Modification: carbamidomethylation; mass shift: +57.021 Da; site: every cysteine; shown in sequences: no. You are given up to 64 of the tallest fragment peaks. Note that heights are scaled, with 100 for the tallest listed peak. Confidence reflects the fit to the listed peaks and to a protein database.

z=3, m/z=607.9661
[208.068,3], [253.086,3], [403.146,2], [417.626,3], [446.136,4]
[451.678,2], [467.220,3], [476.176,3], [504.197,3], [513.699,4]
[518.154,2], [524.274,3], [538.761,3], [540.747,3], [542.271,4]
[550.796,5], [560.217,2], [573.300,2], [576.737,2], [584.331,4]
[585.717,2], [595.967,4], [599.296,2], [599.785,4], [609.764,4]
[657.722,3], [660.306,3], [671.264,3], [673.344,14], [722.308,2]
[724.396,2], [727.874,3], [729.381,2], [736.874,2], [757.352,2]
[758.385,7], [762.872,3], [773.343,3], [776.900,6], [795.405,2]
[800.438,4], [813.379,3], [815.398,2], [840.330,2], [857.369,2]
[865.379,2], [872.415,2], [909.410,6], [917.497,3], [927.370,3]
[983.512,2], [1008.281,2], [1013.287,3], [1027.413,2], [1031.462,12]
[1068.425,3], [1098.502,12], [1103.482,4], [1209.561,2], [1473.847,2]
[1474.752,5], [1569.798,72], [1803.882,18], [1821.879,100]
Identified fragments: 673.344 is y6; 550.796 is y10(2+); 736.874 is y14(2+); 1569.798 is y15 +P; 253.086 is b2 +DH; 722.308 is b7; 599.296 is y11-18(2+); 727.874 is y14-18(2+); 776.900 is y15-17(2+); 1821.879 is p
Ranking:
  DHPVGTDEGLKPVESNK | 90%
Chemical formula: C77H124N22O29
Calculated mass: 1820.8905 Da
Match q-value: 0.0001
Organism: Periconia digitata
Neutral mass: 1820.876 Da

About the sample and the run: Source organism: Periconia digitata. Proteomic data were generated to support genome annotation of the fungus Periconia digitata, grown in several liquid media. Mycelium proteins were extracted sequentially with different buffers and analysed by LC-MS/MS. Proteolytic enzyme: trypsin. Instrument for these spectra: timsTOF Pro.